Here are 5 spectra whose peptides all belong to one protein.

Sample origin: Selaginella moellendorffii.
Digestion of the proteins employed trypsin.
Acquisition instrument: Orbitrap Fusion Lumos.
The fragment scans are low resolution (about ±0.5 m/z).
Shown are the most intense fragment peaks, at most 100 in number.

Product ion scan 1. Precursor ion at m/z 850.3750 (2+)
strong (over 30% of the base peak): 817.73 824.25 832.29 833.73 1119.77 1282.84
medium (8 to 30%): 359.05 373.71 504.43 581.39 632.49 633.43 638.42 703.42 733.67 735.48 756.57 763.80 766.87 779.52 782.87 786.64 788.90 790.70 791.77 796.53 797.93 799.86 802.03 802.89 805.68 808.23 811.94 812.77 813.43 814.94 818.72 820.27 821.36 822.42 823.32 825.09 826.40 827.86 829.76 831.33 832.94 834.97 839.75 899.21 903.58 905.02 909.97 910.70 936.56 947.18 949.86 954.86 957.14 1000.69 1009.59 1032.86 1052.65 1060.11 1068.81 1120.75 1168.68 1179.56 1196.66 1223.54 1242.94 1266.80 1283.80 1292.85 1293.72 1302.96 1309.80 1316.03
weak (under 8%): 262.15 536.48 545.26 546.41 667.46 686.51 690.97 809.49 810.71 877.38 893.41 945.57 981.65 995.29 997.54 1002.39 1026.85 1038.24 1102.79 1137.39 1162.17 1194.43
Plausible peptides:
* SSNEYSQNSAQLEDK	99%
Fragment annotation:
ion	m/z
y10+	1119.77
y11+	1282.84
y10+ isotope	1120.75
b11+	1196.66
y7+	790.70
y4+	504.43
y6+	703.42
b7-NH3+	779.52
b5+	581.39
y5+	632.49
b7+	796.53
y11+ isotope	1283.80
y7+ isotope	791.77
y13++	763.80
b8+	910.70
b12+	1309.80
y5+ isotope	633.43
b11-NH3+	1179.56
y2+	262.15
y6-NH3+	686.51
b8-NH3+	893.41
y10-NH3+	1102.79
b9+	997.54

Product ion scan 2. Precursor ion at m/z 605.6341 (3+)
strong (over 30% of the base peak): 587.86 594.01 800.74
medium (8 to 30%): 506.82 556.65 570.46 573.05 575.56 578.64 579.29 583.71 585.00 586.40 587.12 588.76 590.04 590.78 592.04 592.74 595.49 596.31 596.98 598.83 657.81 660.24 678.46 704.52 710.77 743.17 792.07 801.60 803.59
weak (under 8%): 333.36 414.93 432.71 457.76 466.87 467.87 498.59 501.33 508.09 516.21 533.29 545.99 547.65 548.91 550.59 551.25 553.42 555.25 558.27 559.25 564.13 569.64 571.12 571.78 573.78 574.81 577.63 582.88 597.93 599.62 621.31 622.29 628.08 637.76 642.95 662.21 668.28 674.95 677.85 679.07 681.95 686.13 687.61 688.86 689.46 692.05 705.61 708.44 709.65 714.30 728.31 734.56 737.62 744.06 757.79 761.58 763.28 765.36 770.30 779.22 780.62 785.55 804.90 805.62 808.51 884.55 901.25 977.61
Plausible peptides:
* SKDEAESHKVEIESAR	99%
Fragment annotation:
ion	m/z
y14++	800.74
y13++	743.17
y10++	578.64
b10++	556.65
b9++	506.82
y7+	803.59
y6+	704.52
y5+	575.56
b6+	660.24
y12++	678.46
y6+ isotope	705.61
y3+	333.36
b8+	884.55

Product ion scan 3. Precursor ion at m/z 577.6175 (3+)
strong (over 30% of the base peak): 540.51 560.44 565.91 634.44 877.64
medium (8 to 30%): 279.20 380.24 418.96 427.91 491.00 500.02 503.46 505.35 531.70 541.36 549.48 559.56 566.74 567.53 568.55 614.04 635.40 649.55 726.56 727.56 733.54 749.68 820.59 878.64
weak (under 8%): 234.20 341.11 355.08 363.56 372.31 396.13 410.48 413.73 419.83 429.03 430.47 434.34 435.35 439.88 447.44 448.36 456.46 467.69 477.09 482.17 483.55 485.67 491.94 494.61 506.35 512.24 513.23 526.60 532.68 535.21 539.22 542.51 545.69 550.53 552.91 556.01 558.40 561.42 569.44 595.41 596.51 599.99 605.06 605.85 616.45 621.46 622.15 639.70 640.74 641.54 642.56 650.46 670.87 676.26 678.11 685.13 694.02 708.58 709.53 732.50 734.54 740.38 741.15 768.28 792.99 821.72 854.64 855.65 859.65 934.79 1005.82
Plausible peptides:
* QM[+15.9949]HVTLQGSVEAAESK	99%
Fragment annotation:
ion	m/z
y6+	634.44
b10-H2O++	540.51
y9+	877.64
b11++	614.04
b10++	549.48
b7++	427.91
y7+	733.54
y9+ isotope	878.64
b9-H2O++	491.00
b9++	500.02
b14++	749.68
y5+	505.35
y6+ isotope	635.40
y10++	503.46
b6+	726.56
b12++	649.55
y8+	820.59
y4+	434.34
y7+ isotope	734.54
b7+	854.64
y5+ isotope	506.35
y2+	234.20
y4+ isotope	435.35
y8+ isotope	821.72
b7+ isotope	855.65

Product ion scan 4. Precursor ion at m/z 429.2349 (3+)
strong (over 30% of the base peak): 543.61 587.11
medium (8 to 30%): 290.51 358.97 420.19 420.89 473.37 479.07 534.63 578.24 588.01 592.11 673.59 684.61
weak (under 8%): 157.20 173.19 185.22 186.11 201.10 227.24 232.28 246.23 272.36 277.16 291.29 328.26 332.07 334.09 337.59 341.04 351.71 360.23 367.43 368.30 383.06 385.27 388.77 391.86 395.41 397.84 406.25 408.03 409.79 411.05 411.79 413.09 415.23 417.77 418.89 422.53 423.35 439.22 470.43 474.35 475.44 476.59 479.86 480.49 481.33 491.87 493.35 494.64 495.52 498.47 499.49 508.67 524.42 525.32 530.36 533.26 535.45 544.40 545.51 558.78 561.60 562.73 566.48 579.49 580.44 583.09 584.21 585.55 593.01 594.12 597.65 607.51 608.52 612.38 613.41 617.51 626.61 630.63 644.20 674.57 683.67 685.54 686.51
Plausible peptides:
* LSEIHVNGAFAK	98%
Fragment annotation:
ion	m/z
y11++	587.11
y10++	543.61
b10++ or y10-H2O++	534.63
y9++	479.07
b5++	290.51
b5+	580.44

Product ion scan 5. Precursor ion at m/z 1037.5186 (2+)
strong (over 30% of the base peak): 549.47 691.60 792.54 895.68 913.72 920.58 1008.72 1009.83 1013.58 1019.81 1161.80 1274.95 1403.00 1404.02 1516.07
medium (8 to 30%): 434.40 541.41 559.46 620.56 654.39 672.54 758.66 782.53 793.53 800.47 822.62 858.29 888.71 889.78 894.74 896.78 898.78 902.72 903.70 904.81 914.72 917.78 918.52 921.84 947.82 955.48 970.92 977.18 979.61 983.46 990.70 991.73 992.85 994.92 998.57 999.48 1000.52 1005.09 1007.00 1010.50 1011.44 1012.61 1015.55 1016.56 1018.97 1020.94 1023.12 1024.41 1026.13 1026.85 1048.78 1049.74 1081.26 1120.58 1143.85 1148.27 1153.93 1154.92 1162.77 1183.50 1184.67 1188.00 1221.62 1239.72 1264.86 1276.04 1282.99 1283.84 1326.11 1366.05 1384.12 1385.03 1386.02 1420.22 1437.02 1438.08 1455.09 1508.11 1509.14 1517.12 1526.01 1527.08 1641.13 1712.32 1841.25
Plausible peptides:
* ETEAQLQLLQQTAADAESK	99%
Fragment annotation:
ion	m/z
y12+	1274.95
y11+	1161.80
y13+	1403.00
b8-H2O+	895.68
y9+	920.58
y8+	792.54
b9-H2O+	1008.72
y14+	1516.07
b8+	913.72
y7+	691.60
y13+ isotope	1404.02
y5+	549.47
b9+	1026.85
b14+	1526.01
y10+	1048.78
b11+	1282.99
y12+ isotope	1276.04
y6+	620.56
b15+	1641.13
b13+	1455.09
y11+ isotope	1162.77
y14+ isotope	1517.12
b13-H2O+	1437.02
y4+	434.40
b6+	672.54
b17+	1841.25
b5-H2O+	541.41
b7-H2O+	782.53
y8+ isotope	793.53
y10+ isotope	1049.74
y9-NH3+	903.70
b14-H2O+	1508.11
b14+ isotope	1527.08
b14-H2O+ isotope	1509.14
b11-H2O+	1264.86
b8+ isotope	914.72
y11-H2O+	1143.85
y14++	758.66
b13-H2O+ isotope	1438.08
b11+ isotope	1283.84
y16++	858.29
b5+	559.46

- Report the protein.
  Uncharacterized protein (SELMODRAFT_425597, D8STM0).

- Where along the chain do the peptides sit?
  SKDEAESHKVEIESAR (264-279), ETEAQLQLLQQTAADAESK (378-396), SSNEYSQNSAQLEDK (625-639), QMHVTLQGSVEAAESK (666-681), LSEIHVNGAFAK (968-979).

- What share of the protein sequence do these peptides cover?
  7% coverage, from 78 of 1070 residues.